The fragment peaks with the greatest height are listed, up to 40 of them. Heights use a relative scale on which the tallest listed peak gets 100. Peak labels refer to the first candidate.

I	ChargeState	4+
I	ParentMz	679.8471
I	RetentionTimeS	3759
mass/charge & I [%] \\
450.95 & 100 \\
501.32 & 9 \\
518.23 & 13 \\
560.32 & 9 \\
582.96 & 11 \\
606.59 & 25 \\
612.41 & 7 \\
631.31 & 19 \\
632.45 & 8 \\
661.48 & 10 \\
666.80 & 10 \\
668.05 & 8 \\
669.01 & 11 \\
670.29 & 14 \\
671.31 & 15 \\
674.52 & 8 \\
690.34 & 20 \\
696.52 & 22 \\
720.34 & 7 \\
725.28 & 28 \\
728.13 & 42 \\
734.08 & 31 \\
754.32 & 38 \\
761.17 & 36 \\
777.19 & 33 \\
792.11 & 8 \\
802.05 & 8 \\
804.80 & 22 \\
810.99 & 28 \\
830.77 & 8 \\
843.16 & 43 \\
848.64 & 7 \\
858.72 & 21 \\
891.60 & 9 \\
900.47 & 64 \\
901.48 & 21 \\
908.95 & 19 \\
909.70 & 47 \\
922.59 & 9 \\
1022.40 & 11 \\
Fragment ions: y4 = 560.32, y6 = 674.52, y8 = 900.47, y8++ = 450.95, y10++ = 582.96, y16++ = 909.70, y20+++ = 734.08, b5 = 518.23, b6 = 631.31, b14++ = 720.34, b15++ = 777.19, b16++ = 858.72, b17++ = 908.95, b19++ = 1022.40, b6 M+1 = 632.45, y8 M+1 = 901.48
Putative IDs:
* ATDMVIPGNGKLELIYTPEGGQEQR - 90%
Calculated monoisotopic mass: 2715.3538 Da; Precursor mass error: +2.0 ppm; Bonds covered: 9 of 24; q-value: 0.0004; Precursor neutral mass: 2715.359 Da

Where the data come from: Derived from Magallana gigas. Sample conditions: material: gill mitochondria. The digestion used trypsin. Fragmentation was carried out by CID. Expect fragment mass errors of up to 0.5 m/z.